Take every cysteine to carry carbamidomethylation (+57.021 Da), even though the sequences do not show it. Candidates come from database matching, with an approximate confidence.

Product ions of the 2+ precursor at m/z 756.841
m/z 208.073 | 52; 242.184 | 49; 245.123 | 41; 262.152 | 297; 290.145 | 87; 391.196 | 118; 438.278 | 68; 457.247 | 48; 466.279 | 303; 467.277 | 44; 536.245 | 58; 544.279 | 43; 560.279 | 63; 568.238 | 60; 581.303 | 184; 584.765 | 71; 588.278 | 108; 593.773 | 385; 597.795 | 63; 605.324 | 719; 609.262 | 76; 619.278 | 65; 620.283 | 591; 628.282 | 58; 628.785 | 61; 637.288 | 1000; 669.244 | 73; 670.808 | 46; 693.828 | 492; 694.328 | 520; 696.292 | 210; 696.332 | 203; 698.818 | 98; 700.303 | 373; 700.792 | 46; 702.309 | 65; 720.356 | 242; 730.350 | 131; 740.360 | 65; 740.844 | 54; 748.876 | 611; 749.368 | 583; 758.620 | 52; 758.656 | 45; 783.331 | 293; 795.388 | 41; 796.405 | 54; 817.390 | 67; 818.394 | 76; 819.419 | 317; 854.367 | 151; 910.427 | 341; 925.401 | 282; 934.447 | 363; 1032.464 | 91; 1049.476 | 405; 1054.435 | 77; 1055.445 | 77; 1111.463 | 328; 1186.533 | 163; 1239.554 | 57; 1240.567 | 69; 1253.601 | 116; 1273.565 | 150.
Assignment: LCKGEAASSFGDDR
Conf.: 0.99
Modified residues: only the fixed ones
Monoisotopic mass: 1511.6675 Da
Matched intensity: 25%
Cleavages seen: 10 of 13
Measured neutral mass: 1511.667 Da
Order not shown by the fragments: F10-D12, D13-R14
Annotated peaks:
m/z 208.073 | 52 (?); 242.184 | 49 (?); 245.123 | 41 (?); 262.152 | 297 (?); 290.145 | 87 (y2); 391.196 | 118 (?); 438.278 | 68 (?); 457.247 | 48 (?); 466.279 | 303 (?); 467.277 | 44 (?); 536.245 | 58 (?); 544.279 | 43 (?); 560.279 | 63 (?); 568.238 | 60 (?); 581.303 | 184 (?); 584.765 | 71 (?); 588.278 | 108 (b5); 593.773 | 385 (?); 597.795 | 63 (?); 605.324 | 719 (?); 609.262 | 76 (y5); 619.278 | 65 (?); 620.283 | 591 (y12^2+); 628.282 | 58 (?); 628.785 | 61 (?); 637.288 | 1000 (?); 669.244 | 73 (?); 670.808 | 46 (?); 693.828 | 492 (?); 694.328 | 520 (?); 696.292 | 210 (y6); 696.332 | 203 (?); 698.818 | 98 (?); 700.303 | 373 (y13^2+); 700.792 | 46 (?); 702.309 | 65 (?); 720.356 | 242 (?); 730.350 | 131 (b7); 740.360 | 65 (?); 740.844 | 54 (?); 748.876 | 611 (?); 749.368 | 583 (?); 758.620 | 52 (?); 758.656 | 45 (?); 783.331 | 293 (y7); 795.388 | 41 (?); 796.405 | 54 (?); 817.390 | 67 (b8); 818.394 | 76 (?); 819.419 | 317 (?); 854.367 | 151 (y8); 910.427 | 341 (?); 925.401 | 282 (y9); 934.447 | 363 (?); 1032.464 | 91 (?); 1049.476 | 405 (?); 1054.435 | 77 (y10); 1055.445 | 77 (y10 isotope); 1111.463 | 328 (y11); 1186.533 | 163 (?); 1239.554 | 57 (y12); 1240.567 | 69 (y12 isotope); 1253.601 | 116 (?); 1273.565 | 150 (?).

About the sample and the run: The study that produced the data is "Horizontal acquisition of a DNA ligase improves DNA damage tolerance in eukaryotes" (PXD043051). In terms of species, the sample is from Adineta vaga. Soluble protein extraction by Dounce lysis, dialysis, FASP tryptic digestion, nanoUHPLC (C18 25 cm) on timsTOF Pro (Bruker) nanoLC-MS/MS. Experimental condition: material: whole animal soluble protein extract. Peptides were produced with trypsin as the protease. Instrument | timsTOF Pro.